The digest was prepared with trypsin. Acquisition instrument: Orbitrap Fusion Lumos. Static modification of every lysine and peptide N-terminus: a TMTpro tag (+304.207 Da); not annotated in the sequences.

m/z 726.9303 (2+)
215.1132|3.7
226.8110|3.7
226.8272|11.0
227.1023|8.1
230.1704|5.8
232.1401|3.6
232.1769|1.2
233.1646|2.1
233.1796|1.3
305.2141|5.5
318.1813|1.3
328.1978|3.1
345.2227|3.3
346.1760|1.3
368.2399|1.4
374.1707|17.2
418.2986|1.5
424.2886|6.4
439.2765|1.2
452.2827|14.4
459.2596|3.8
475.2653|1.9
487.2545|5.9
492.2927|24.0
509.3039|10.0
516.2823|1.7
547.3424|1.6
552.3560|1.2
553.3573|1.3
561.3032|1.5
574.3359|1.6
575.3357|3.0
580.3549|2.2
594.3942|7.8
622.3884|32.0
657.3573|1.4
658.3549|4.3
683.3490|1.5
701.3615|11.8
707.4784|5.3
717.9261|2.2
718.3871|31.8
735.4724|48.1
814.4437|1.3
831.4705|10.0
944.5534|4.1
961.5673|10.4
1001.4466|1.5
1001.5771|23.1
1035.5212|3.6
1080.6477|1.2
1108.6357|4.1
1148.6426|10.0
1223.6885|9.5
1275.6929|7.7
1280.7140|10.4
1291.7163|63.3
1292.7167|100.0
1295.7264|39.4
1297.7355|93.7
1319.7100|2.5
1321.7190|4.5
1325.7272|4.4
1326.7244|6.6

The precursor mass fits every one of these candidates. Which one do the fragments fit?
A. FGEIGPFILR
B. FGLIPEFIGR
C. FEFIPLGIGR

The peptide is FGLIPEFIGR (B).

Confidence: 0.99
Labelled peaks:
mz,ion
215.1132,y2-17
232.1401,y2
305.2141,whole tag
318.1813,internal FIG
328.1978,y3-17
345.2227,y3
374.1707,internal PEF
424.2886,a1
452.2827,b1
475.2653,y4-17
487.2545,internal IPEF
492.2927,y4
509.3039,b2
594.3942,a3
622.3884,b3
701.3615,y6-17
707.4784,a4
717.9261,precursor-18^2
718.3871,y6
735.4724,b4
814.4437,y7-17
831.4705,y7
944.5534,y8
961.5673,b6
1001.5771,y9
1080.6477,a7
1108.6357,b7